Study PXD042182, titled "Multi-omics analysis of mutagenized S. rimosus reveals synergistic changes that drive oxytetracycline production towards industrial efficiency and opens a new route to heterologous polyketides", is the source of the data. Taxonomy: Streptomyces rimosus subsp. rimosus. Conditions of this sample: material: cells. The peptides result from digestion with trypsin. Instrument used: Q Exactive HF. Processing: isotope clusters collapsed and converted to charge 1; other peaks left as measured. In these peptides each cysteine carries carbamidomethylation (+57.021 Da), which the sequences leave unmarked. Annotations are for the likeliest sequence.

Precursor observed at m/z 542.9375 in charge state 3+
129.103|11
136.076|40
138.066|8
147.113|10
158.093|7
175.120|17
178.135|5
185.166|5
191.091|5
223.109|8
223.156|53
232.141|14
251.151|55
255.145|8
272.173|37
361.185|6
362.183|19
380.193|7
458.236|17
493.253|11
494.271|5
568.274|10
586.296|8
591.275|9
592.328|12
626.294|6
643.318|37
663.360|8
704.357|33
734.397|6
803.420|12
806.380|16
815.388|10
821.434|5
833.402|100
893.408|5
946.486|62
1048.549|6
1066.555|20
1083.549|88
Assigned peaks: 175.120 = y1; 272.173 = y2; 458.236 = y4; 586.296 = y5; 643.318 = y6; 806.380 = y7; 893.408 = y8; 493.253 = b5; 663.360 = b7; 734.397 = b8; 821.434 = b9; 158.093 = y1-NH3; 255.145 = y2-NH3; 626.294 = y6-NH3; 803.420 = b9-H2O; 136.076 = imm. Y
First choice: VAAHNVAASYGQGEPR - confident
Modifications: none; Calculated monoisotopic mass: 1625.7910 Da; Precursor mass error: -0.2 ppm; Share of listed intensity explained: 30%; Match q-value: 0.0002; Protein: NADH dehydrogenase (ndh, A0ABY3YU93); Order not shown by the fragments: V1-N5, V6-A7, G13-E14